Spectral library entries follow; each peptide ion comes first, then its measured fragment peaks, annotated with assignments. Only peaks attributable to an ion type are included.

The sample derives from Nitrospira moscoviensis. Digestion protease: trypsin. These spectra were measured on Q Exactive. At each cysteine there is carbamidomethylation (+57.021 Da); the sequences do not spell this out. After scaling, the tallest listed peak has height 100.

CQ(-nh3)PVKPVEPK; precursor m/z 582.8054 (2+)
84.04	8	E-H2O immonium
84.08	34	K-NH3 immonium
101.11	5	K immonium
129.10	62	y1-H2O
130.09	7	y1-NH3
147.11	24	y1
226.15	21	y2-H2O
244.07	11	a2
244.16	100	y2
272.07	15	b2
325.22	16	internal-PVK
326.17	19	internal-PVE
355.20	15	y3-H2O
369.12	22	b3
436.25	6	internal-Q(-nh3)PVK
440.19	9	a4
447.27	10	y8++
454.26	13	y4-H2O
468.19	6	b4
569.33	28	y5
650.38	18	internal-PVKPVE
697.42	15	y6
796.48	5	y7
893.55	8	y8
Confidence: very likely, 90%

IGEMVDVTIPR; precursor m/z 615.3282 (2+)
86.10	100	L/I immonium
102.06	13	E immonium
104.05	9	M immonium
143.12	5	a2
171.11	26	b2
175.12	11	y1
183.11	5	internal-VT-H2O
187.07	7	internal-GE
201.12	4	internal-VT
255.14	10	y2-NH3
272.17	18	y2
300.15	26	b3
318.11	12	internal-GEM
486.31	12	y4
585.37	25	y5
700.39	38	y6
799.46	24	y7
930.50	15	y8
Confidence: near certain, 99%

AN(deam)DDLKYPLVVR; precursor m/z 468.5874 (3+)
136.08	43	Y immonium
158.09	6	y1-NH3
175.12	36	y1
183.15	11	internal-PL-CO
187.07	13	b2
203.07	6	internal-N(deam)D-CO
211.14	11	internal-PL
231.06	21	internal-N(deam)D
242.18	9	internal-LK
257.16	5	y2-NH3
274.19	14	y2
292.20	23	y5++
302.10	6	b3
310.21	6	internal-PLV
346.09	52	internal-N(deam)DD
373.25	41	y3
399.11	5	b4-H2O
459.17	9	internal-N(deam)DDL
486.34	24	y4
583.39	100	y5
666.85	10	y11++
746.45	60	y6
874.54	21	y7
Confidence: near certain, 98%